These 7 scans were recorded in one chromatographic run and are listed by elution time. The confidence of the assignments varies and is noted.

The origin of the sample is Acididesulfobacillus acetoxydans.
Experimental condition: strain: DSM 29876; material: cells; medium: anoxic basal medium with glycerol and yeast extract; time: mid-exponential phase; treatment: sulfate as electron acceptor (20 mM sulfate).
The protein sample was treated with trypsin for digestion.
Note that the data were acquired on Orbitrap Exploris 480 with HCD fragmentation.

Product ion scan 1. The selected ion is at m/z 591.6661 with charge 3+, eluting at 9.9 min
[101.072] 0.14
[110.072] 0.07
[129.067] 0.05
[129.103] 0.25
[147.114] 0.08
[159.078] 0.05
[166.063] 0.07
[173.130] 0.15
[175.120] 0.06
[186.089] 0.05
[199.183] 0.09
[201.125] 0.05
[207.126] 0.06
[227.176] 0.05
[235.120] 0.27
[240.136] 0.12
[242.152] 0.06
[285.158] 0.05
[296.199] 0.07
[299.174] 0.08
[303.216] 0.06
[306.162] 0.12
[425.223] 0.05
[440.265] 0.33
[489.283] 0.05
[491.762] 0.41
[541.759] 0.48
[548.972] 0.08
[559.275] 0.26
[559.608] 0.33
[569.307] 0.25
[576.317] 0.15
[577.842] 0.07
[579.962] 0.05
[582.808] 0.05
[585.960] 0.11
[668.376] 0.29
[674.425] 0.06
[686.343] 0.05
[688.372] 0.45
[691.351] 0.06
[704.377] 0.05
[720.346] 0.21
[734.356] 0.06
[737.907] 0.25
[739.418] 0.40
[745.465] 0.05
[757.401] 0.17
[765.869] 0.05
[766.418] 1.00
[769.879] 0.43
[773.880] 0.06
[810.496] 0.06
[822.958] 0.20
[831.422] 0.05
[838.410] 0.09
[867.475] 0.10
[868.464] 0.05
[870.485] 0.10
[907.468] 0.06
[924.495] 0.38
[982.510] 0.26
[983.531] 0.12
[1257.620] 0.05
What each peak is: 101.072 a2, 129.067 b2, 129.103 y1-H2O, 147.114 y1, 242.152 b3, 299.174 b4, 674.425 y6, 688.372 y13++, 737.907 y14++, 745.465 y7, 766.418 y15++, 822.958 y16++, 1257.620 b14
Best match: GALGVSDRGNTAASQLKK
Certainty: 90%
Lower-ranked matches: none in contention
Probably co-isolated: ASVGQAVEPAPR (2+), giving 159.078 b2, 175.120 y1, 440.265 y4, 569.307 y5, 668.376 y6, 739.418 y7, 867.475 y8, 924.495 y9

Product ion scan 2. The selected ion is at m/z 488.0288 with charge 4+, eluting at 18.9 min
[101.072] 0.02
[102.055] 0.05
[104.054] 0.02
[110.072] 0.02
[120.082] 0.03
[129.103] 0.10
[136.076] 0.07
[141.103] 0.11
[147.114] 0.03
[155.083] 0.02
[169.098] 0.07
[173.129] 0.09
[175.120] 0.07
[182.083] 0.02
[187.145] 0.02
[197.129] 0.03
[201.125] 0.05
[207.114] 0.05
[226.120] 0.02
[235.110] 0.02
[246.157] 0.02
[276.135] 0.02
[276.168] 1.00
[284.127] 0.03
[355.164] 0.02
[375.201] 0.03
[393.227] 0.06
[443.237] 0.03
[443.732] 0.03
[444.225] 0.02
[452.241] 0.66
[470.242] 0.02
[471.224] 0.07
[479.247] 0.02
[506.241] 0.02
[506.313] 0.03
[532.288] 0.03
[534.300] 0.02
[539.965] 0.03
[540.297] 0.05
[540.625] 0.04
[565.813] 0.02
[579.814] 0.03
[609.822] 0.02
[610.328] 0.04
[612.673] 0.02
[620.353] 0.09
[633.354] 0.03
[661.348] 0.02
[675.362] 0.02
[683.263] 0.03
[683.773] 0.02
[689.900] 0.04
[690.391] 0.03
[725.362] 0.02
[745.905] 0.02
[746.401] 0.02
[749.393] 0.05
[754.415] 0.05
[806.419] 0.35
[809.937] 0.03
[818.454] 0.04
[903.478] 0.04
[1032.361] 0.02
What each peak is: 101.072 Imm-Q, 102.055 Imm-E, 129.103 y1-H2O, 136.076 Imm-Y, 147.114 y1, 173.129 a2, 201.125 b2, 610.328 y5, 612.673 y16+++, 633.354 y11++, 689.900 y12++, 725.362 y6, 745.905 y13-NH3++, 746.401 y13-NH3++ isotope, 754.415 y13++, 809.937 y14-NH3++, 818.454 y14++
Best match: LSLQELGLKNKDSYGRK
Certainty: 90%
Lower-ranked matches: none in contention
Probably co-isolated: APGENIFAR (2+), giving 169.098 b2, 175.120 y1, 226.120 b3, 246.157 y2, 355.164 b4, 393.227 y3, 506.313 y4, 620.353 y5, 806.419 y7, 903.478 y8

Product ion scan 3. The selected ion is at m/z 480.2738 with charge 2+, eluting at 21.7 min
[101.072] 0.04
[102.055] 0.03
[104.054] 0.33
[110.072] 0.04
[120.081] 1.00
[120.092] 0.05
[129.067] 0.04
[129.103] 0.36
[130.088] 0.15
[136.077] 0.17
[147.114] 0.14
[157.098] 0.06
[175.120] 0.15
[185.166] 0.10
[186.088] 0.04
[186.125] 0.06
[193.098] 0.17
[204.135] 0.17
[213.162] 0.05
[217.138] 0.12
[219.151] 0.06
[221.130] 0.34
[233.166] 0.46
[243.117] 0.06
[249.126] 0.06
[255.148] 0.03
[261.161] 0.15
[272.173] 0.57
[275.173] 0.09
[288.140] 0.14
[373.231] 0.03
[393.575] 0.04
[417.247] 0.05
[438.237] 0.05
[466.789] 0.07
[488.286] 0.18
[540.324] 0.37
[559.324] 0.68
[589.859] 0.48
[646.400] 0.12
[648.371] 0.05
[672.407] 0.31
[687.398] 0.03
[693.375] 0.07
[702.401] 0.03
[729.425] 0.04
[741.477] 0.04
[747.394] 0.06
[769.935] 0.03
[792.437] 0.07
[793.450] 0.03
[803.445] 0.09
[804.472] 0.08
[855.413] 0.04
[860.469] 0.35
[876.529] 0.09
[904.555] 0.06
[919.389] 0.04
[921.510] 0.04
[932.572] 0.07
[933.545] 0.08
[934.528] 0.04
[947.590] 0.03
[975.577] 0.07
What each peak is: 102.055 Imm-E, 104.054 Imm-M, 129.103 a2, 157.098 b2, 175.120 y1, 288.140 b3, 417.247 y3, 488.286 y4, 559.324 y5, 672.407 y6, 803.445 y7, 860.469 y8
Best match: VGMIAAIER
Certainty: 99%
Lower-ranked matches: none in contention
Probably co-isolated: FLVFKRPIYAGK (3+), giving 147.114 y1, 204.135 y2, 261.161 b2, 275.173 y3, 438.237 y4, 648.371 y6, 804.472 y7, 932.572 y8

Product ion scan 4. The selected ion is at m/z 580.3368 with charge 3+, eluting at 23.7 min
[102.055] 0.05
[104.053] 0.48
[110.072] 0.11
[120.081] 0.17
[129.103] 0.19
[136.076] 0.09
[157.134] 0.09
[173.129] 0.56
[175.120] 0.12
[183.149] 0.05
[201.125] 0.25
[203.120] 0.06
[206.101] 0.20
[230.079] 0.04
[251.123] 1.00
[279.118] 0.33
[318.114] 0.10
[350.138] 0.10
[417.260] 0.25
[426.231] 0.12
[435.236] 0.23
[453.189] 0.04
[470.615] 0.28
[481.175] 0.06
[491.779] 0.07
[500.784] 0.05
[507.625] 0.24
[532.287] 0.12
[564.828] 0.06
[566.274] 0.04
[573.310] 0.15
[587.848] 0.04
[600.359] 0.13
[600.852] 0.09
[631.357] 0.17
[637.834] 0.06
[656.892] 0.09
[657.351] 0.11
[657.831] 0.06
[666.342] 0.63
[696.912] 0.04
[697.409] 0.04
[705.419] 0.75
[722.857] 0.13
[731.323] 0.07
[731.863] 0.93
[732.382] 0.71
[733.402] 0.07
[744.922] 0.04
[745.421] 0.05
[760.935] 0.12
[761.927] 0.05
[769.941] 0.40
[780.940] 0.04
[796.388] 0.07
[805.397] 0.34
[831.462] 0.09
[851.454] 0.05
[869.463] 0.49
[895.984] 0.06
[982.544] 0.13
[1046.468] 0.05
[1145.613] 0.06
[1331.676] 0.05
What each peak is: 102.055 Imm-E, 173.129 a2, 175.120 y1, 201.125 b2, 470.615 y12+++, 491.779 y8-H2O++, 500.784 y8++, 564.828 y9++, 656.892 y11++, 696.912 y12-NH3++, 697.409 y12-NH3++ isotope, 705.419 y12++, 760.935 y13-H2O++, 769.941 y13++, 982.544 y8-H2O
Best match: SIEPLAKAEQEIVRR
Certainty: 90%
Lower-ranked matches: none in contention
Probably co-isolated: MFMGEYLHTVDGKGR (3+), giving 279.118 b2, 417.260 y4, 532.287 y5, 631.357 y6, 869.463 y8, 1145.613 y10, 1331.676 y12

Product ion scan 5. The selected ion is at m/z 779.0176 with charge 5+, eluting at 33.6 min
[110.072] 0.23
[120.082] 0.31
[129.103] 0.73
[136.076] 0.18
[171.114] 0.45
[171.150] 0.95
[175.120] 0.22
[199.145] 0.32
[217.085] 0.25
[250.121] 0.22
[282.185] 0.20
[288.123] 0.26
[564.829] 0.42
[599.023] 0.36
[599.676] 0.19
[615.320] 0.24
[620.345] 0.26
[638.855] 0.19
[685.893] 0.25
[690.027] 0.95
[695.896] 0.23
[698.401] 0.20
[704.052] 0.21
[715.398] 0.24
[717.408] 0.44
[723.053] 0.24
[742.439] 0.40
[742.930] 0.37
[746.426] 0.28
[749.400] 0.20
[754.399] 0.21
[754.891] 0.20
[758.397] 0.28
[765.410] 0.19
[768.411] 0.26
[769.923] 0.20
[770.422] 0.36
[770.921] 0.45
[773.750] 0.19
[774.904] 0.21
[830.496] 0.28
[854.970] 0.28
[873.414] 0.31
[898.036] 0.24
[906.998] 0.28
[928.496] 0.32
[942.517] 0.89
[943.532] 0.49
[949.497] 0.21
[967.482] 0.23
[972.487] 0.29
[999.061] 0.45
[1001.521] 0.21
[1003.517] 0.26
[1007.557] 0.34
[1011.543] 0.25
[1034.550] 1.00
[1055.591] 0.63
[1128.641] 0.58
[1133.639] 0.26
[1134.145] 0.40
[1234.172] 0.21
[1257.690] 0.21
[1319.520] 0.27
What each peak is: 175.120 y1, 217.085 b2, 288.123 b3, 770.422 y13-NH3++, 770.921 y13-NH3++ isotope, 906.998 y15++, 942.517 y16++, 999.061 y17++, 1133.639 y20++, 1134.145 y20++ isotope
Best match: TDALTGEGQPLAAAEAEGVLLAQQQAEEEARAKLQKR
Certainty: 60%
Lower-ranked matches: none in contention

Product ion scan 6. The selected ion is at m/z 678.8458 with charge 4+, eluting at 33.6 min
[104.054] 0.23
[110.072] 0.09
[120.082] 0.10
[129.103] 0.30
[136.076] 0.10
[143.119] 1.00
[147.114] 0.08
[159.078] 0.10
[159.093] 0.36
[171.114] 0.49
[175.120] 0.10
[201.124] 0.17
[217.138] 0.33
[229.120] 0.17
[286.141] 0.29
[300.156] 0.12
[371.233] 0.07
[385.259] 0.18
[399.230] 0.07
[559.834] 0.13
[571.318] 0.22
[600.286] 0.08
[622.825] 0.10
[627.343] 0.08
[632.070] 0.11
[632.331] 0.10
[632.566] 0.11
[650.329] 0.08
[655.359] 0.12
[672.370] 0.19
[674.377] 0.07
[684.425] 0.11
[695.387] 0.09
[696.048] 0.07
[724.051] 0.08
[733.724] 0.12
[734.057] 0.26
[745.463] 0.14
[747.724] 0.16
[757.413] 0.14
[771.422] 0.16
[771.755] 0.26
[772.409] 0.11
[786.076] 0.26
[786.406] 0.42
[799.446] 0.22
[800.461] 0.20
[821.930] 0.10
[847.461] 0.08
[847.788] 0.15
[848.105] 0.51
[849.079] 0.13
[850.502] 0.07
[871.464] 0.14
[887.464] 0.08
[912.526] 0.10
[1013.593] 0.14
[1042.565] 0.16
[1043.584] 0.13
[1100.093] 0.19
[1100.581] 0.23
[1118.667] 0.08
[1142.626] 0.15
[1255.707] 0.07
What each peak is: 104.054 Imm-M, 129.103 y1-H2O, 143.119 a2, 147.114 y1, 159.093 Imm-W, 171.114 b2, 201.124 y2-NH3, 229.120 y5-NH3++, 300.156 internal EAV, 571.318 y6, 622.825 y12++, 672.370 y7, 724.051 y20+++, 747.724 y21+++, 772.409 y15++, 786.076 y22+++, 786.406 y22+++ isotope, 800.461 y8, 848.105 y23+++, 1042.565 y10
Best match: AVWDAMRPELEAVMANQKTPGQAAK
Certainty: 90%
Lower-ranked matches: none in contention
Probably co-isolated: VADLIDANAEKLAMIETLDNGKPIR (4+), giving 175.120 y1, 286.141 b3, 385.259 y3, 799.446 y7, 912.526 y8, 1142.626 y10, 1255.707 y11

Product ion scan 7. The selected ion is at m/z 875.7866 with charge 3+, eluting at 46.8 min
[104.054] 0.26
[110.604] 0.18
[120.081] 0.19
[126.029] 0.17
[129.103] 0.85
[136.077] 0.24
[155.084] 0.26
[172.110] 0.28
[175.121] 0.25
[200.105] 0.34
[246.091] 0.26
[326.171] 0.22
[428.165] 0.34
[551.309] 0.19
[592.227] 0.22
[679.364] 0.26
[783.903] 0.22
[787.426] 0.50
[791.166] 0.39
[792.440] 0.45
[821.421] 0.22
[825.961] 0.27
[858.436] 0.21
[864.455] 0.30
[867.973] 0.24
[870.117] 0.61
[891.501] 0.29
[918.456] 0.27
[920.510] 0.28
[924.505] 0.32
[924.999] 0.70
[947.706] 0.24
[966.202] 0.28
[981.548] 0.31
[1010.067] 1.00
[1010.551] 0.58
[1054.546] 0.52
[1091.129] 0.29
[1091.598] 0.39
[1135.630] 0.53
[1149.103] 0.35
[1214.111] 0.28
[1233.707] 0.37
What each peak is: 104.054 Imm-M, 136.077 Imm-Y, 172.110 a2, 175.121 y1, 200.105 b2, 428.165 b4-NH3, 679.364 y6, 792.440 y7, 870.117 p-NH3+++, 891.501 y8, 924.505 y16++, 924.999 y16++ isotope, 1233.707 y11
Best match: QAMNYGINMQQIVDKVLNGYAVR
Certainty: 90%
Lower-ranked matches: none in contention